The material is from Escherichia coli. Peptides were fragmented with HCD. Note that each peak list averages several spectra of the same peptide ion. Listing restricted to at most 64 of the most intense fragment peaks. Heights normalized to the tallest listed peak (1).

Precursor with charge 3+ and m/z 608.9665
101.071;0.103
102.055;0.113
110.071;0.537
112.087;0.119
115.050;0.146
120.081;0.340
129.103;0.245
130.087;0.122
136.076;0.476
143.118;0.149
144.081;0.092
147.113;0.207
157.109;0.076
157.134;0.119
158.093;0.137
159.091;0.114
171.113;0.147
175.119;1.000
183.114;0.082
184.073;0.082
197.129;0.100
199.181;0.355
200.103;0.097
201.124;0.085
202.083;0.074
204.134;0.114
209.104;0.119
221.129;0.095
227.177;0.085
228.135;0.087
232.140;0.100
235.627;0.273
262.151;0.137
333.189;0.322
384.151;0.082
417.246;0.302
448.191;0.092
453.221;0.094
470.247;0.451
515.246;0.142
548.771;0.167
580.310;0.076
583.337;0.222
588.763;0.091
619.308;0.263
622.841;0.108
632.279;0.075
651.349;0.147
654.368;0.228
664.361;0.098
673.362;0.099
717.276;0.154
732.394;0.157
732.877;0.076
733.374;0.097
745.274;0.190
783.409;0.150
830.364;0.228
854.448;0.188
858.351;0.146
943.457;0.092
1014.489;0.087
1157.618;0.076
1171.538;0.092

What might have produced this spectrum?
* GGSDYTAALLAEALHASR and a sodium ion in place of a proton (+21.982 Da), position not fixed by the fragments (near certain, 99%)

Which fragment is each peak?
{"y1+": 175.119, "y2+": 262.151, "y3+": 333.189, "y4+": 470.247, "y4++": 235.627, "y5+": 583.337, "y6+": 654.368, "y7+": 783.409, "y8+": 854.448, "b2+": 115.050, "b3+": 202.083, "b8+": 745.274, "b9+": 858.351, "y1-H2O+": 157.109, "y1-NH3+": 158.093, "y4-NH3+": 453.221, "b3-H2O+": 184.073, "a8+": 717.276, "a9+": 830.364, "int(LL-CO)": 199.181, "int(HA)": 209.104, "int(LL)": 227.177, "imm(E)": 102.055, "imm(H)": 110.071, "imm(R-NH3)": 112.087, "imm(Y)": 136.076}

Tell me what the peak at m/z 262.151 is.
m/z 262.151 is due to y2+, that is, the last 2 residues (SR), charge 1+.

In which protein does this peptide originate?
Lysine-sensitive aspartokinase 3 (lysC, P08660), residues 199 to 216.

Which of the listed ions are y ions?
y1, y2, y3, y4, y5, y6, y7 and y8.